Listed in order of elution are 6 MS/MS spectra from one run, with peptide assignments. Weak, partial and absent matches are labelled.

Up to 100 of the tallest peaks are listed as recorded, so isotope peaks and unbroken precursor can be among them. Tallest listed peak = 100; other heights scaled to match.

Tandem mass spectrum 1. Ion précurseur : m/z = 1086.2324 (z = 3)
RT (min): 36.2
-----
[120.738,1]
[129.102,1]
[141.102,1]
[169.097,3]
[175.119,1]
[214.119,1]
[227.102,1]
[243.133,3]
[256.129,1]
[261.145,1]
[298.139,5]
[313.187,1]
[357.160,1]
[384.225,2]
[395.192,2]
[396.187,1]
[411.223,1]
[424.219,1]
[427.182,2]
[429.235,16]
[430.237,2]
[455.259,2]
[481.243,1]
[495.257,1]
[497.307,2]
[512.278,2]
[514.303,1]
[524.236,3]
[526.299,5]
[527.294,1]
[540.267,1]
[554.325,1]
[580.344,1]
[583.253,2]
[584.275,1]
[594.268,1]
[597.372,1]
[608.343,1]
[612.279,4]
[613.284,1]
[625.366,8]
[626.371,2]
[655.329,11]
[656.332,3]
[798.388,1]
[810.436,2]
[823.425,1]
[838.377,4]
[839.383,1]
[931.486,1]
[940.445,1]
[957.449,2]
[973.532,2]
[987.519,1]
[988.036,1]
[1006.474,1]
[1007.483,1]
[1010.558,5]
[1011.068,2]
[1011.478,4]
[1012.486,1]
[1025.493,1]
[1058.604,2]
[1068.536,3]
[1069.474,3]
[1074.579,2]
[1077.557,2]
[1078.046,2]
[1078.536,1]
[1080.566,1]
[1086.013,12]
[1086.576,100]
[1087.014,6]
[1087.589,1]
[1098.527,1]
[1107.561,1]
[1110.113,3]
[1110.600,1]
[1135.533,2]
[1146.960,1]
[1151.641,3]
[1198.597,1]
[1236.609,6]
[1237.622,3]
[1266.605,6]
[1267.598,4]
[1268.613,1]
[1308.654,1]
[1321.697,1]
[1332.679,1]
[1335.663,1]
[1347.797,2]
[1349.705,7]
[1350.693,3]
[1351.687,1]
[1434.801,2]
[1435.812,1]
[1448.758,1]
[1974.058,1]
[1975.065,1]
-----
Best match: AAALQAVPAEKTPVSPAEEIP(+15.99)ASPAGMPEPAEL picked at isotope +1
Assignment confidence: doubtful, 35%
Alternatives: AAALQAVPAEKTPVSPAEEIPASPAGM(+15.99)PEPAEL picked at isotope +1, doubtful, 35%; AAALQAVPAEKTPVSP(+15.99)AEEIPASPAGMPEPAEL picked at isotope +1, doubtful, 15%
Positional isomers that this scan does not fully resolve.
Protein match: Uncharacterized protein (Amuc_1478, B2UL27)
Organism: Akkermansia muciniphila
Peaks accounted for, assuming the first: 261.145 y2 | 429.235 y4 | 655.329 y6 | 1011.478 y10 | 1098.527 y11 | 214.119 b3 | 455.259 b5 | 526.299 b6 | 625.366 b7 | 1151.641 b12 | 1434.801 b15 | 1974.058 b20 | 987.519 b20^2+ | 1349.705 b28^2+ | 243.133 y2-18 | 411.223 y4-18 | 540.267 y5-18 | 608.343 b7-17 | 597.372 a7 | 256.129 int SPA | 298.139 int PAE | 313.187 int ALQ | 357.160 int PAGM | 384.225 int AALQ | 395.192 int PEPA | 427.182 int PAEE | 524.236 int PEPAE | 583.253 int PAGMPE | 430.237 y4 13C | 626.371 b7 13C | 656.332 y6 13C | 1012.486 y10 13C | 1435.812 b15 13C | 1975.065 b20 13C

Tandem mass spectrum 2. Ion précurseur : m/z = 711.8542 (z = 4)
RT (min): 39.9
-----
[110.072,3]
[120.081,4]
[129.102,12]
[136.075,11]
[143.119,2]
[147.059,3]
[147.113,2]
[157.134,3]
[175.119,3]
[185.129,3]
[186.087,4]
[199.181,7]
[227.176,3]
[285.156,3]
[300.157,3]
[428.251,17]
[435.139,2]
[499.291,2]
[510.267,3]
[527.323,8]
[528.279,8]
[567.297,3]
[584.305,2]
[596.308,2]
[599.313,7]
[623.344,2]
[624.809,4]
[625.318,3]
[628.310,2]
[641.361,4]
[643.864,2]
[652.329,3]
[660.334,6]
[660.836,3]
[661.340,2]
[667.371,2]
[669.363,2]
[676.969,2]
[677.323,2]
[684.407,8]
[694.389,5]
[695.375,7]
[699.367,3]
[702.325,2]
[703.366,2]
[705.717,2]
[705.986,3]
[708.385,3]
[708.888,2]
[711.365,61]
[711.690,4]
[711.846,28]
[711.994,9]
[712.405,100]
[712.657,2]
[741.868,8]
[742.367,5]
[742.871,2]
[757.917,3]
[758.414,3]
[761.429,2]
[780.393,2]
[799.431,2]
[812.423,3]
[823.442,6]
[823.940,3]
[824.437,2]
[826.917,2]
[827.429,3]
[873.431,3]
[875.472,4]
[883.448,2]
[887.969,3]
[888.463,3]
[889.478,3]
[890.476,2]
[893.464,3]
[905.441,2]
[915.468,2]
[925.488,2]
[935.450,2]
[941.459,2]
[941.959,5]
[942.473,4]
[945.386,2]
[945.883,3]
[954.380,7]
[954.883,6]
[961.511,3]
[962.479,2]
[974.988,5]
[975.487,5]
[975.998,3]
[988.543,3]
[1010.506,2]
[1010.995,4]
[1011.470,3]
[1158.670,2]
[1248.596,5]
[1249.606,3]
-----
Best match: ILYDHGIYTDGLYADTAAEMRDLVK picked at isotope +1
Assignment confidence: confident, 99%
Alternatives: none in contention
Theoretical neutral mass: 2842.3847 Da
Protein match: Amidohydrolase (Amuc_1688, B2UM62)
Organism: Akkermansia muciniphila
Residues whose order the peaks leave open: Y3-D4, H5-I7, Y8-D10, A14-D15, T16-A17, A18-E19, M20-V24
Peaks accounted for: 147.113 y1 | 761.429 y6 | 961.511 y8 | 567.297 y10^2+ | 660.334 y12^2+ | 741.868 y13^2+ | 826.917 y15^2+ | 780.393 y21^3+ | 227.176 b2 | 812.423 b7 | 1248.596 b11 | 624.809 b11^2+ | 941.959 b17^2+ | 129.102 y1-18 | 199.181 a2 | 110.072 imm. H | 136.075 imm. Y | 660.836 y12^2+ 13C | 661.340 y12^2+ 13C2 | 742.367 y13^2+ 13C | 742.871 y13^2+ 13C2 | 1249.606 b11 13C

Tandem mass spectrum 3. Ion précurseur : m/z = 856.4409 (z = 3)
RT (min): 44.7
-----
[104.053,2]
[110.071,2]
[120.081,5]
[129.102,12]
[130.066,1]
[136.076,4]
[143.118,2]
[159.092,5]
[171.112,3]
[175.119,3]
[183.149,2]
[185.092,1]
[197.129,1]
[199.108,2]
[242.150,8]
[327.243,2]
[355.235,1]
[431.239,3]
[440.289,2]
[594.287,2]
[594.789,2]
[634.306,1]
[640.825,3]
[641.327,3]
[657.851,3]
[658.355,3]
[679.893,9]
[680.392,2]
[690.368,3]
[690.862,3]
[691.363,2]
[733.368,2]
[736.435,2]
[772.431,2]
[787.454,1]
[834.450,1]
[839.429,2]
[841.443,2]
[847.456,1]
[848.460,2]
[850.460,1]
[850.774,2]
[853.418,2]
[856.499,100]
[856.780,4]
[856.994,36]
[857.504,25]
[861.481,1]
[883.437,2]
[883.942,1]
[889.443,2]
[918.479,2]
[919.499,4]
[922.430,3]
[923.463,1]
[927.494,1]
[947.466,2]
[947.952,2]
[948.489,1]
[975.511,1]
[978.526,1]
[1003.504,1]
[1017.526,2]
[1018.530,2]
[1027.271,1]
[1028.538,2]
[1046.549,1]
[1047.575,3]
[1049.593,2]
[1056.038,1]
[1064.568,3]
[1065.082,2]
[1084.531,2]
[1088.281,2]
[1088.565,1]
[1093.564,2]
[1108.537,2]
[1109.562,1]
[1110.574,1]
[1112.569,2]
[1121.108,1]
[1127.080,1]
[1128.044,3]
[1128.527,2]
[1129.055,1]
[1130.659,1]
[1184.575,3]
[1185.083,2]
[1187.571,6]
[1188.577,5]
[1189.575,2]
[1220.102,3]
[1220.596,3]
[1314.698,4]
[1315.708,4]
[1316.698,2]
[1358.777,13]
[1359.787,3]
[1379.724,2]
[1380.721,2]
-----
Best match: KALSYMDRAMLVPDEIVNDMVR picked at isotope +1
Assignment confidence: leaning, 70%
Alternatives: none in contention
Peaks accounted for: 175.119 y1 | 634.306 y5 | 733.368 y6 | 975.511 y8 | 1187.571 y10 | 594.287 y10^2+ | 640.825 b11^2+ | 1379.724 b12 | 690.368 b12^2+ | 947.466 b8-18 | 1018.530 b9-18 | 104.053 imm. M | 136.076 imm. Y | 594.789 y10^2+ 13C | 641.327 b11^2+ 13C | 1188.577 y10 13C | 1189.575 y10 13C2 | 1380.721 b12 13C

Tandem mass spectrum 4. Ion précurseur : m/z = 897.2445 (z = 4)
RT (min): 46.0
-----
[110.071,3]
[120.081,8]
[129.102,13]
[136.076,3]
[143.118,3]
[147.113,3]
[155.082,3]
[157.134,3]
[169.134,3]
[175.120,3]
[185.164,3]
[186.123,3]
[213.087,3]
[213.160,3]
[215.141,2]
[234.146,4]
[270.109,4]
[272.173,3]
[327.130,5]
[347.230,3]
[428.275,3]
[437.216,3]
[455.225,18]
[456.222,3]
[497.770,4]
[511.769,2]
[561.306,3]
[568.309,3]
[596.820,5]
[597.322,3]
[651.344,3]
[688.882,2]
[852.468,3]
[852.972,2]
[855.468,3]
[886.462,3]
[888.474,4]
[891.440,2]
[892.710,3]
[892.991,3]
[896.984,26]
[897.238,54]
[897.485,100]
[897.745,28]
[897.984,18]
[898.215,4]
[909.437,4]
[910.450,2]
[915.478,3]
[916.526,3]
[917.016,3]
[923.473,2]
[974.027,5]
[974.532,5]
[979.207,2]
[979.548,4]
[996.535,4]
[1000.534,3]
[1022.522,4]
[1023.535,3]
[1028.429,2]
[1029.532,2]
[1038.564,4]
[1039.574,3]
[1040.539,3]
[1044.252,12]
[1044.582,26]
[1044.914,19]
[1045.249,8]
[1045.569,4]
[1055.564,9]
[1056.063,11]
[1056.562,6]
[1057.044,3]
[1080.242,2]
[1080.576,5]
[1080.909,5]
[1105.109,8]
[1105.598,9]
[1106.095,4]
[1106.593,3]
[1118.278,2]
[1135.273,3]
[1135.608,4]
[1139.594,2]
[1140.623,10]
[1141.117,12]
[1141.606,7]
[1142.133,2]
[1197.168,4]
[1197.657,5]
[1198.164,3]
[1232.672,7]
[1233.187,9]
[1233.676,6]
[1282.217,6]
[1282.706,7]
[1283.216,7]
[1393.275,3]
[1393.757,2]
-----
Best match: GPDGKPVSNGIVALAVYDKALEYIARPNITDISK picked at isotope +1
Assignment confidence: confident, 99%
Alternatives: none in contention
Theoretical neutral mass: 3583.9250 Da
Protein match: Alpha-2-macroglobulin domain protein (Amuc_1565, B2ULJ9)
Organism: Akkermansia muciniphila
Residues whose order the peaks leave open: G1-P2, P6-V7, S8-G10, A20-D31
Peaks accounted for: 147.113 y1 | 234.146 y2 | 347.230 y3 | 852.468 y15^2+ | 916.526 y16^2+ | 974.027 y17^2+ | 1055.564 y18^2+ | 1105.109 y19^2+ | 1140.623 y20^2+ | 1197.168 y21^2+ | 1232.672 y22^2+ | 1282.217 y23^2+ | 1044.252 y29^3+ | 155.082 b2 | 270.109 b3 | 327.130 b4 | 455.225 b5 | 651.344 b7 | 909.437 b10 | 1022.522 b11 | 511.769 b11^2+ | 561.306 b12^2+ | 596.820 b13^2+ | 688.882 b15^2+ | 1080.242 b31^3+ | 129.102 y1-18 | 437.216 b5-18 | 891.440 b10-18 | 896.984 precursor^4+ | 185.164 int IV-28 | 186.123 int GK | 213.087 int PD | 213.160 int IV | 215.141 int IT | 568.309 int PVSNGI | 136.076 imm. Y | 597.322 b13^2+ 13C | 852.972 y15^2+ 13C | 897.238 precursor^4+ 13C | 897.485 precursor^4+ 13C2 | 974.532 y17^2+ 13C | 1044.582 y29^3+ 13C | 1044.914 y29^3+ 13C2 | 1045.249 y29^3+ 13C3 | 1056.063 y18^2+ 13C | 1056.562 y18^2+ 13C2 | 1080.576 b31^3+ 13C | 1080.909 b31^3+ 13C2 | 1141.117 y20^2+ 13C

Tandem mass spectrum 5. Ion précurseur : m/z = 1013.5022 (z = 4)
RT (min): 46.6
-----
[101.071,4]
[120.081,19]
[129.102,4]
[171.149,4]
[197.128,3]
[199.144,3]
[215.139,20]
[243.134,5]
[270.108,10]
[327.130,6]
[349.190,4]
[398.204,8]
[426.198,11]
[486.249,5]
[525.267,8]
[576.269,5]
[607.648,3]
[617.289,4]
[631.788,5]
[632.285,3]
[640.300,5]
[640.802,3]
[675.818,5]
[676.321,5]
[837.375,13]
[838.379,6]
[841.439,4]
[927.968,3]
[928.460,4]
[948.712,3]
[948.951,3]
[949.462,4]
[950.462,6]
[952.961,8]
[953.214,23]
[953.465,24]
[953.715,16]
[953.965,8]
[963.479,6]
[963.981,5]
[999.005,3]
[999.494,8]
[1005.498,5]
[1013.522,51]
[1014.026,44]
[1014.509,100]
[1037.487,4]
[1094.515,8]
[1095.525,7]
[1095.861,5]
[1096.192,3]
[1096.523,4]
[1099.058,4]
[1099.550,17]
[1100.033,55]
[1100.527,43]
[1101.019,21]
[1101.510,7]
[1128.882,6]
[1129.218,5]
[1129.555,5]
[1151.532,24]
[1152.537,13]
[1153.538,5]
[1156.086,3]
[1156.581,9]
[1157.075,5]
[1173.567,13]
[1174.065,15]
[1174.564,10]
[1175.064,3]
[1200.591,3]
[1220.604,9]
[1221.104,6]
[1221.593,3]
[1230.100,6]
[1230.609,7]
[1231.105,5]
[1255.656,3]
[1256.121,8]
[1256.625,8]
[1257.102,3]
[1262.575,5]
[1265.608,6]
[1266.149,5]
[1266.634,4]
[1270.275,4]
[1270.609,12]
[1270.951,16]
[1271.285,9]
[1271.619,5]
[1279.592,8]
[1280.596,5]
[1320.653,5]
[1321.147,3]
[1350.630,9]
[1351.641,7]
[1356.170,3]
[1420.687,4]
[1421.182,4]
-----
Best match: EIPGDGVVSGFGLVDGRPVAC(+71.04)AASDFLAQGGSLGYMHAMK
Assignment confidence: doubtful, 25%
Alternatives: none in contention
Peaks accounted for: 349.190 y3 | 486.249 y4 | 617.289 y5 | 837.375 y7 | 950.462 y8 | 1037.487 y9 | 1094.515 y10 | 1151.532 y11 | 576.269 y11^2+ | 1279.592 y12 | 640.300 y12^2+ | 1350.630 y13 | 675.818 y13^2+ | 1270.275 y38^3+ | 952.961 y38^4+ | 243.134 b2 | 129.102 y1-18 | 1262.575 y12-17 | 631.788 y12-17^2+ | 215.139 a2 | 270.108 int PGD | 327.130 int PGDG | 426.198 int PGDGV | 525.267 int PGDGVV | 101.071 imm. Q | 120.081 imm. F | 632.285 y12-17^2+ 13C | 640.802 y12^2+ 13C | 676.321 y13^2+ 13C | 838.379 y7 13C | 953.214 y38^4+ 13C | 953.465 y38^4+ 13C2 | 953.715 y38^4+ 13C3 | 1095.525 y10 13C | 1096.523 y10 13C2 | 1152.537 y11 13C | 1153.538 y11 13C2 | 1270.609 y38^3+ 13C | 1270.951 y38^3+ 13C2 | 1271.285 y38^3+ 13C3 | 1280.596 y12 13C | 1351.641 y13 13C

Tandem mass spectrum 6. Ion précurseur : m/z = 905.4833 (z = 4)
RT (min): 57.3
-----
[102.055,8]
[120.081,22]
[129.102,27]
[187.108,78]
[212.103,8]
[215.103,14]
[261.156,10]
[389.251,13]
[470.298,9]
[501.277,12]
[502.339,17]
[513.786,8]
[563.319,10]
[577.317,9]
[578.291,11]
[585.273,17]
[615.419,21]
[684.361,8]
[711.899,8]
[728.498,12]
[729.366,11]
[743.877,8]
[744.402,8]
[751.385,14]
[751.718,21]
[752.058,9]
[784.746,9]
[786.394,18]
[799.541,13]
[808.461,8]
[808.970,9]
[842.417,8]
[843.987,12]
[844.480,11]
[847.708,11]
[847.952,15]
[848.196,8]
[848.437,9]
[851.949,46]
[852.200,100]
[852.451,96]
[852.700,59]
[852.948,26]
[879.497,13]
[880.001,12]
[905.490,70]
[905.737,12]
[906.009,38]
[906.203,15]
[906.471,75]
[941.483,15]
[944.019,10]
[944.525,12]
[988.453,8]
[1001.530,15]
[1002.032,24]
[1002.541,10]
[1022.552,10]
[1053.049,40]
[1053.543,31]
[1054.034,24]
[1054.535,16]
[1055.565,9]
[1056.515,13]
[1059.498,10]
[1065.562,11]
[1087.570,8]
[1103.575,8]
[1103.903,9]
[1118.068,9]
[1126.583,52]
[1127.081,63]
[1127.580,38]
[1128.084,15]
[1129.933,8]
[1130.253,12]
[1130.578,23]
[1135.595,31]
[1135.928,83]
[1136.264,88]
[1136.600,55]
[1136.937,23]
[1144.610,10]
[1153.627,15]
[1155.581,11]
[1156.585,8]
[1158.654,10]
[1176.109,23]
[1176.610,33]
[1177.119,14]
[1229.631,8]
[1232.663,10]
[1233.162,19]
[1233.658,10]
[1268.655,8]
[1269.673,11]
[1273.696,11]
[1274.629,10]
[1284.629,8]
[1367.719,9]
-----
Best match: no peptide assigned

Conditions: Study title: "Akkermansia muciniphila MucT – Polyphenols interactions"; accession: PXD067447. The sample was prepared from Akkermansia muciniphila ATCC BAA-835. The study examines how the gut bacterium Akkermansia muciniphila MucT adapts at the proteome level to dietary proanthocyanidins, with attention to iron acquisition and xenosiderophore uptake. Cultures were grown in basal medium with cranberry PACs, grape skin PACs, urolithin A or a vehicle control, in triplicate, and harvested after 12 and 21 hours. Conditions of this sample: strain: MucT (ATCC BAA-835); material: cells; medium: basal medium; treatment: vehicle control; time: 21 h. Enzyme: trypsin. Fragmentation: HCD; instrument: Orbitrap Exploris 480.